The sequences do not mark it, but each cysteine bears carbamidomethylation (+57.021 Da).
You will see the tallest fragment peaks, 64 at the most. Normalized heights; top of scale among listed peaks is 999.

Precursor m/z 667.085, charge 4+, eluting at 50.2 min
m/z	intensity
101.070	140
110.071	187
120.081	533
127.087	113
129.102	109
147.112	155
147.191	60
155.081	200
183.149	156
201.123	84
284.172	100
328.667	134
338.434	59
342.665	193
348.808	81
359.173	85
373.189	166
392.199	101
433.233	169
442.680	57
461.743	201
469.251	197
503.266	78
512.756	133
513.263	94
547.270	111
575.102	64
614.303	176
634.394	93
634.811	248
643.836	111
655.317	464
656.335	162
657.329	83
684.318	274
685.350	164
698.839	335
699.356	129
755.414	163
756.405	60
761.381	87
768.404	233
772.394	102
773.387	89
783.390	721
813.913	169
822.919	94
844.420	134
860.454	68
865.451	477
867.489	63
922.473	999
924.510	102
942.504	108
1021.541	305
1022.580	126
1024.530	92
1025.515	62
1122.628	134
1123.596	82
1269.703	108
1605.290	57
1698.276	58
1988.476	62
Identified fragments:
- immonium Q, 101.070
- immonium H, 110.071
- immonium F, 120.081
- PG-CO internal, 127.087
- y(1)-H2O, 129.102
- y(1), 147.112
- PG internal, 155.081
- TV internal, 201.123
- y(2), 284.172
- b(5)^2, 342.665
- PFQ internal, 373.189
- b(6)^2, 392.199
- y(9)^2, 433.233
- y(10)^2, 461.743
- y(5), 469.251
- b(9)^2, 512.756
- b(4), 547.270
- b(11)^2, 634.811
- y(7), 655.317
- b(5), 684.318
- b(12)^2, 698.839
- y(14)^2, 699.356
- y(8), 768.404
- b(6), 783.390
- y(9), 865.451
- y(10), 922.473
- y(11), 1021.541
- b(19)-H2O^2, 1025.515
Ranking:
1) [Acetyl]-YRGQHVPGSPFQFTVGPLGEGGAHK (prob. 0.99)
PTMs: acetylation on the N-terminus
Elemental formula: C121H177N35O34
Calculated monoisotopic mass: 2664.3197 Da
Intensity explained: 66%
Cleavages seen: 14 of 24
From protein: Filamin-C (FLNC, Q14315)
Residues the ladder does not order: Y1-Q4, P7-S9, P10-F11, F13-T14, G19-E20, G21-A23

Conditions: The sample material stems from Homo sapiens. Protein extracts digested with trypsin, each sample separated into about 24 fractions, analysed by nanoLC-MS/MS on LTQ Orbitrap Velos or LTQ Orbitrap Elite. Cleavage enzyme: trypsin. Fragmentation type: HCD.